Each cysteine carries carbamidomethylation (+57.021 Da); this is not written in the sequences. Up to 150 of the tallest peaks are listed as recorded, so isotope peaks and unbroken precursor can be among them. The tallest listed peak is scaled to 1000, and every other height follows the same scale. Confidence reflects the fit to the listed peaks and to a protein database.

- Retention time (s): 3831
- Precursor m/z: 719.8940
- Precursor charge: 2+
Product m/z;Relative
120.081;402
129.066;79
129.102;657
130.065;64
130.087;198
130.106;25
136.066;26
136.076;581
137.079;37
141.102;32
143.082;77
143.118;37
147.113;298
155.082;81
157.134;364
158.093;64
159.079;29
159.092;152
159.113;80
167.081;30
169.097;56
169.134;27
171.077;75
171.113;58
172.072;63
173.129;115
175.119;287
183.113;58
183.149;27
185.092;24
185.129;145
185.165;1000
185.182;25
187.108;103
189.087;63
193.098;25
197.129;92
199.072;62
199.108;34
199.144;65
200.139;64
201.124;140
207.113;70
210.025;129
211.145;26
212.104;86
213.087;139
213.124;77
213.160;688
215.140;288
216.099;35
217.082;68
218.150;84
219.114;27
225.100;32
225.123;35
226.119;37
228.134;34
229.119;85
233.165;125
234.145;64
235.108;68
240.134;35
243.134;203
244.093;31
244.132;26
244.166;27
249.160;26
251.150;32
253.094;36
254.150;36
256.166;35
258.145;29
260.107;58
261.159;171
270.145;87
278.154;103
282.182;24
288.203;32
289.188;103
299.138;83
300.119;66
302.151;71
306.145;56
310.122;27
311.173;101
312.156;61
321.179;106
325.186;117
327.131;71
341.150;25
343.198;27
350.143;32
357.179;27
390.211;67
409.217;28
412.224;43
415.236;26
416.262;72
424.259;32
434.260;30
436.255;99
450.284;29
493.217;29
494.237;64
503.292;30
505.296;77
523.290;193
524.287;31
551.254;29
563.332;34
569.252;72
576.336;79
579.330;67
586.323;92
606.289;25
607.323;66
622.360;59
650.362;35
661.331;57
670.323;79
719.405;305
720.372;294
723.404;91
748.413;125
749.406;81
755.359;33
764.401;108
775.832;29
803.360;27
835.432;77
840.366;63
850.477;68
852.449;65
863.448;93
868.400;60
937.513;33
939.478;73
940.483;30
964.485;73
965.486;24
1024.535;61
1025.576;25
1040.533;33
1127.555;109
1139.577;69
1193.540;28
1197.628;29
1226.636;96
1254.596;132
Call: VIVSTSETVSFAAK, confident
Mods: none | Chemical formula: C64H107N15O22 | Calculated mass: 1437.7715 Da | Share of listed intensity explained: 33% | Bond coverage: 12 of 13 | Organism: Treponema denticola | Neutral mass: 1437.773 Da | Order taken from the database: V1-I2
Fragment ions: imm(F) at 120.081; y1-18 at 129.102; y1-17 at 130.087; y1-18 13C at 130.106; y1 at 147.113; a2 at 185.165; y2-18 at 200.139; y2-17 at 201.124; b2 at 213.160; y2 at 218.150; y3 at 289.188; internal SFA at 306.145; y4 at 436.255; y5 at 523.290; y6 at 622.360; y7 at 723.404; y8 at 852.449; y9 at 939.478; y9 13C at 940.483; y10 at 1040.533; y11 at 1127.555; y12 at 1226.636
Apparently also in the isolation window: AIDDSSSLFITNR/2 at m/z 719.86, with y1 at 175.119; b2 at 185.129; y3 at 390.211; y4 at 503.292; y5 at 650.362; y7 at 850.477; y8 at 937.513; y10 at 1139.577; y11 at 1254.596

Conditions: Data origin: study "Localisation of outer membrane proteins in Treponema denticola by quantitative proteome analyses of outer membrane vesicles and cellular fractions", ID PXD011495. The sample was taken from Treponema denticola ATCC 35405. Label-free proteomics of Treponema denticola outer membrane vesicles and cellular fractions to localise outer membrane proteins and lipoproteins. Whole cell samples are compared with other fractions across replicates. The digest was prepared with trypsin. Instrument and fragmentation method: Q Exactive, HCD.